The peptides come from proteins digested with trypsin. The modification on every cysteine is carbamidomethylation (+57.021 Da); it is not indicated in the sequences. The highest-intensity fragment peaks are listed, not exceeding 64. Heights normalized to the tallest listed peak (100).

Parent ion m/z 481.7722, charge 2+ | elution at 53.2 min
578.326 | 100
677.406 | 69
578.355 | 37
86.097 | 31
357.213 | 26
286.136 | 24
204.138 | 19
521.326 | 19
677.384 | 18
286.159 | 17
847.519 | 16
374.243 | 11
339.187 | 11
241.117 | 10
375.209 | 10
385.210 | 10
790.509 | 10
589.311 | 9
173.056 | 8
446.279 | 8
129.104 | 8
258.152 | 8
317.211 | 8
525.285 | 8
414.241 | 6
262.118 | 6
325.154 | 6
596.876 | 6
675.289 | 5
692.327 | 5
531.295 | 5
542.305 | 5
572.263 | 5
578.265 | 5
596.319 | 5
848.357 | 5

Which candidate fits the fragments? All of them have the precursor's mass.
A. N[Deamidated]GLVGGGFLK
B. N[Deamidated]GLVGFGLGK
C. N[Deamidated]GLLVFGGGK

Answer: B (N[Deamidated]GLVGFGLGK). Ion types: b and y; matched: 6 for A, 8 for B and 5 for C.

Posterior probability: 98%
Labelled peaks:
imm(L/I) 86.097
y1-H2O 129.104
b2 173.056
y2 204.138
b3 286.136
y4-NH3 357.213
y4 374.243
b4 385.210
b6-NH3 572.263
y6 578.326
b6 589.311
y7 677.406
y9 847.519